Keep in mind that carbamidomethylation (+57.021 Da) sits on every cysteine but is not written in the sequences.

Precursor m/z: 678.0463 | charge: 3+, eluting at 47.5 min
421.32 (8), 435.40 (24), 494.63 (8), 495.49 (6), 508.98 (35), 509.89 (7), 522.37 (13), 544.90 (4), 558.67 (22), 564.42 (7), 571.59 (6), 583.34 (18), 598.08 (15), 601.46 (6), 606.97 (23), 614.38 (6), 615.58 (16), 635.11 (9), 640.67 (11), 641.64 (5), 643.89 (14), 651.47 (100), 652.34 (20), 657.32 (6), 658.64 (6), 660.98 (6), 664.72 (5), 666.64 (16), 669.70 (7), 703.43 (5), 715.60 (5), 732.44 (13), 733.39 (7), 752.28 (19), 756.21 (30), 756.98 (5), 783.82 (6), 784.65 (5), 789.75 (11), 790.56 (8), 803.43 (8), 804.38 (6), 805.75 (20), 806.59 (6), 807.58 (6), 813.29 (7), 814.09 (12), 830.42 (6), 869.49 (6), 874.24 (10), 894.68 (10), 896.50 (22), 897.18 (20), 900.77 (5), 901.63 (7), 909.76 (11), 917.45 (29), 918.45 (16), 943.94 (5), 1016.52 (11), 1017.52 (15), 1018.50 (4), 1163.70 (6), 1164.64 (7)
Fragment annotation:
803.43,y8
917.45,y9 +N
1163.70,y11 +FV
756.21,y14++ +PLH
805.75,y15++ +V
874.24,y16++ +H
583.34,y16+++
909.76,y17++ +A
640.67,y18+++ +T
522.37,b5
869.49,b8 +PLH
435.40,b8++
558.67,b10++ +FV
615.58,b11++ +N
508.98,y10++ or b9++
732.44,b7 or y7
1016.52,y10 or b9
918.45,y9 isotope
Best hit: LTAHVPLHFVNAENSVGVK
Confidence in the match: 0.99
PTMs: none
Calculated monoisotopic mass: 2031.0902 Da
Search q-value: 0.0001
Observed mass: 2031.117 Da

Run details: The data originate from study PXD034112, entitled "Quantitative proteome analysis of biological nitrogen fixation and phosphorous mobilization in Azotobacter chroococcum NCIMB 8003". Cells washed in phosphate buffer, sonicated, proteins precipitated with 2D Clean-Up kit, resuspended in urea buffer; label-free LC-MS/MS on Orbitrap Fusion. Sample details: organism: Azotobacter chroococcum; strain: NCIMB 8003; material: cells. Digested with trypsin. The peptide ions were fragmented by CID; the mass spectrometer was Orbitrap Fusion. Expect fragment mass errors of up to 0.5 m/z.